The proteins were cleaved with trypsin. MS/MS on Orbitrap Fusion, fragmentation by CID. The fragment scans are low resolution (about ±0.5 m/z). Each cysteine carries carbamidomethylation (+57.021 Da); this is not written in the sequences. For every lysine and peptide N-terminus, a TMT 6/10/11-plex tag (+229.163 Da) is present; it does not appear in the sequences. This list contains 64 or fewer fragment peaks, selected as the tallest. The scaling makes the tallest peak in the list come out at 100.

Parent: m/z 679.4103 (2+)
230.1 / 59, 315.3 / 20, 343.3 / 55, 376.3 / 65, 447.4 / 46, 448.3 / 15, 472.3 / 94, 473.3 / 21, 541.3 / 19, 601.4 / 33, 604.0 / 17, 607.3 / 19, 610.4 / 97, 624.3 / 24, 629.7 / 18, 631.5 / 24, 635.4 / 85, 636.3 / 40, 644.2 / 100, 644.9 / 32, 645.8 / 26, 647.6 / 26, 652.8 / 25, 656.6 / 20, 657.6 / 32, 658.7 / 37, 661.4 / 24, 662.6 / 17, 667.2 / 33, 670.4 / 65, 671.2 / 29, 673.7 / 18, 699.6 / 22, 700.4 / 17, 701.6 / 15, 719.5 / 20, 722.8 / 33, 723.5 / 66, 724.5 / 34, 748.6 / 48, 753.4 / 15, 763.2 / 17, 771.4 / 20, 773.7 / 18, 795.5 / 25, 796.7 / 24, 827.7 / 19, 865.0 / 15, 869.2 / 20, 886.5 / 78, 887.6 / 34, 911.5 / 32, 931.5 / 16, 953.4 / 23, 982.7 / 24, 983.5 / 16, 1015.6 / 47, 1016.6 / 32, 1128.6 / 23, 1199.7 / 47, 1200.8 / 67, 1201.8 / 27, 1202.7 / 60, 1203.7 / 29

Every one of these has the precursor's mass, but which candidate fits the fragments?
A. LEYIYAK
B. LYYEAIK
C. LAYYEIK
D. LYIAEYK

Choice A, LEYIYAK.

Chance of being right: 99%
What each peak is: 315.3 is a1+, 343.3 is b1+, 376.3 is y1+, 447.4 is y2+, 448.3 is y2+ iso1, 472.3 is b2+, 473.3 is b2+ iso1, 607.3 is a3+, 610.4 is y3+, 635.4 is b3+, 636.3 is b3+ iso1, 670.4 is precursor-H2O++, 723.5 is y4+, 724.5 is y4+ iso1, 748.6 is b4+, 886.5 is y5+, 887.6 is y5+ iso1, 911.5 is b5+, 982.7 is b6+, 983.5 is b6+ iso1, 1015.6 is y6+, 1016.6 is y6+ iso1